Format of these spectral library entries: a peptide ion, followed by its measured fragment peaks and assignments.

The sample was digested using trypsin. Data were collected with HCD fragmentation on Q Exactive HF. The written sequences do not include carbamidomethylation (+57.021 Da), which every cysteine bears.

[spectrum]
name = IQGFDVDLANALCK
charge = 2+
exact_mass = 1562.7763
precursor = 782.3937
Ion m/z	relative abundance	ion
131.117	999
242.149	899	b2
307.142	643	y2
1322.634	622	y12
120.080	564	Imm-F
904.452	541	y8
299.170	511	b3
225.122	472	b2-17
676.342	374	y6
789.426	316	y7
186.087	298	internal-QG
605.307	291	y5
1118.547	284	y10
129.102	260	y1-18
431.154	250
491.263	235	y4
420.226	230	y3
1003.521	220	y9
136.075	210
208.096	207
147.112	205	y1
101.071	189	Imm-Q
143.117	164
320.123	160	internal-GFD
177.101	147	internal-GF-28
316.127	124
485.233	116
130.086	114	y1-17
214.154	113	a2
175.118	112
110.071	110
716.845	109	y13-18^2
333.154	104	internal-QGF
169.133	100
187.107	96
289.131	95	y2-18
201.122	93	internal-DL-28
430.168	92
133.043	91	Imm-C(cam)
155.081	91
205.096	88	internal-GF
1265.608	87	y11
229.116	86	internal-DL
699.325	84
418.245	82
158.092	82	internal-QG-28
197.128	81
282.143	80	b3-17
448.178	78	internal-QGFD
903.421	78
886.396	77
370.209	75	internal-LANA
530.222	75
257.122	66	internal-ANA
159.091	65
1433.670	64	y13-17
243.155	63
168.076	61
1305.605	59	y12-17
186.122	59
185.164	58
215.138	58
102.055	57
226.122	57
Certainty: confident

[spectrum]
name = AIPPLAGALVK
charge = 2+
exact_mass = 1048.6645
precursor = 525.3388
Ion m/z	relative abundance	ion
433.277	999	y9^2
384.751	539	y8^2
129.102	538	y1-18
157.133	466	a2
768.495	410	y8
147.112	400	y1
143.117	379
120.081	339
620.375	273	b7
130.086	261	y1-17
865.546	195	y9
558.360	190	y6
136.075	165
185.128	156	b2
183.148	148	internal-IP-28
175.119	137
507.291	134	internal-PPLAGA
671.442	131	y7
719.443	126
765.423	126
211.143	116	internal-IP
257.159	105
159.091	92
304.160	90
246.180	85	y2
201.122	85
523.323	82	internal-PLAGAL
144.076	82
187.107	75
592.378	74	a7
101.071	72
410.239	70	internal-PLAGA
286.138	70
157.097	70
308.197	68	internal-IPP
126.055	66
261.156	62
878.471	61
763.445	61
212.138	59
487.322	54	y5
167.093	51
372.185	51
171.112	50
195.112	50	internal-PP
379.234	48	b4
158.091	48
258.141	48
282.180	46	b3
242.148	44	internal-LAG
766.401	42
313.186	42	internal-LAGA
185.164	42
197.128	41
488.273	39
110.071	39
495.329	39
272.122	38
229.116	37
718.325	37
371.200	37
170.059	36
432.255	36
102.055	35
Certainty: confident

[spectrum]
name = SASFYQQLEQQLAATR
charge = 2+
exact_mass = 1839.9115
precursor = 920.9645
Ion m/z	relative abundance	ion
120.081	999	Imm-F
916.481	864	y8
136.075	833	Imm-Y
1029.567	741	y9
175.118	694	y1
1157.622	624	y10
418.240	597	y4
1285.681	575	y11
347.203	504	y3
159.076	495	b2
787.440	490	y7
228.097	472	b3-18
272.159	414
375.165	400	b4-18
276.165	399	y2
1188.571	363
244.165	359
246.107	347	b3
292.128	317	internal-YQ
201.123	288
1448.745	288	y12
659.383	281	y6
207.112	277	internal-SF-28
159.091	275
131.081	264	a2
101.071	259	Imm-Q
129.102	254
268.164	247
531.322	243	y5
197.128	232
371.228	228
1268.657	223	y11-17
867.428	212
1140.610	211
229.117	205
282.144	204
143.117	197
185.128	195	internal-LA
235.106	194	internal-SF
339.202	191
302.096	180
169.097	165
169.133	162
242.148	162	internal-QL
102.055	161	Imm-E
257.123	161	internal-QQ
347.168	158
300.154	158
1059.528	154
277.084	148
147.112	140
539.174	136
183.148	136
353.181	136
204.133	134
201.086	131
365.183	130
1139.606	128	y10-18
603.309	127
930.489	127
240.097	126
143.081	124	internal-AA
158.092	122	y1-17
173.128	121
Certainty: confident

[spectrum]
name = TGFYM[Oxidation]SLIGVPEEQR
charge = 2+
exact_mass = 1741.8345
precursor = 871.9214
Ion m/z	relative abundance	ion
658.312	999	y5
814.402	929	y7
120.081	844	Imm-F
927.485	627	y8
143.117	449	internal-IG-28
136.075	415	Imm-Y
129.102	410
175.118	354	y1
1127.605	342	y10
300.155	262
306.144	262	b3
303.176	224	y2
1040.576	204	y9
147.112	170
110.071	163
1116.524	152
201.123	150	internal-SL
101.071	144	Imm-Q
641.290	135	y5-17
230.080	129
272.160	119
757.385	119	y6
1210.639	118	y11-64
159.076	115	b2
130.086	104
173.128	103	internal-SL-28
413.240	101
432.216	101	y3
240.134	97
169.097	94
197.128	93	internal-VP
171.112	93	internal-IG
167.093	91
214.154	89
215.138	88
798.369	88
226.118	86
232.140	83
169.133	82	internal-VP-28
158.092	76	y1-17
227.102	75	internal-PE
348.158	75	internal-M[Oxidation]SL
311.105	73	internal-YM[Oxidation]
283.142	70
1041.558	69
242.149	68
187.107	67
200.139	66
268.164	66
244.164	64
254.149	63	internal-GVP
257.160	62
380.125	61
258.144	59
185.164	59
212.103	58
261.122	58
288.133	58	b3-18
788.361	58
242.186	57
1230.561	57
1274.613	56
159.091	56
185.128	55
Certainty: confident